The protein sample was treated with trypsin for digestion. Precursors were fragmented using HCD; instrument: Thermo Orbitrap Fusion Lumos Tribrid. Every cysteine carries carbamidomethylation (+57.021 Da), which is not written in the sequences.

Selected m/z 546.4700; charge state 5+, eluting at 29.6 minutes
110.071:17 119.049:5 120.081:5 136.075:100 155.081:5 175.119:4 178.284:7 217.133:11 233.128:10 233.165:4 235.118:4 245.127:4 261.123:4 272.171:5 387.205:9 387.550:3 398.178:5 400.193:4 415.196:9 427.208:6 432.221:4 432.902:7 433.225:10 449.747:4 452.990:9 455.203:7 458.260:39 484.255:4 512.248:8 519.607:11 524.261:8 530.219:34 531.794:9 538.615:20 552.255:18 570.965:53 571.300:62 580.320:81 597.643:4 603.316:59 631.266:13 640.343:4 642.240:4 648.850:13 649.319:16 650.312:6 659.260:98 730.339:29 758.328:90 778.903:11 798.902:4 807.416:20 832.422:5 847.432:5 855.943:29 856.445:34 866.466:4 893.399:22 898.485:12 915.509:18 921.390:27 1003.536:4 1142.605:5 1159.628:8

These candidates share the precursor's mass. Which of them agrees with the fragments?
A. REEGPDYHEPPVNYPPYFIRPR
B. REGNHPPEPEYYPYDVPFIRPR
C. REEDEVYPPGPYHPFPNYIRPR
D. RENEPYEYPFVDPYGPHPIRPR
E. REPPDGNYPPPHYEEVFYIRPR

Choice C, REEDEVYPPGPYHPFPNYIRPR. Match counts for b and y ions: 3 for A, 2 for B, 21 for C, 3 for D and 2 for E.

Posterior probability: 99%
Peak annotations: Imm-H (110.071), Imm-F (120.081), Imm-Y (136.075), int PG (155.081), y1 (175.119), int PF-CO (217.133), int YP-CO (233.128), int HP (235.118), int PF (245.127), int YP (261.123), y2 (272.171), int PYH (398.178), b3 (415.196), y10 3+ (432.902), y7-NH3 2+ (449.747), int GPYH (455.203), y7 2+ (458.260), int PPGPY (512.248), y12 3+ (519.607), b4 (530.219), y8 2+ (531.794), y13 3+ (538.615), int PGPYH (552.255), y14 3+ (570.965), y14 3+ M+1 (571.300), y9 2+ (580.320), y15 3+ (603.316), a5 (631.266), b5-NH3 (642.240), y10 2+ (648.850), b5 (659.260), a6 (730.339), b6 (758.328), y12 2+ (778.903), y13-NH3 2+ (798.902), y13 2+ (807.416), y14-NH3 2+ (847.432), y14 2+ (855.943), y14 2+ M+1 (856.445), a7 (893.399), y7-NH3 (898.485), y7 (915.509), b7 (921.390), y9-NH3 (1142.605), y9 (1159.628)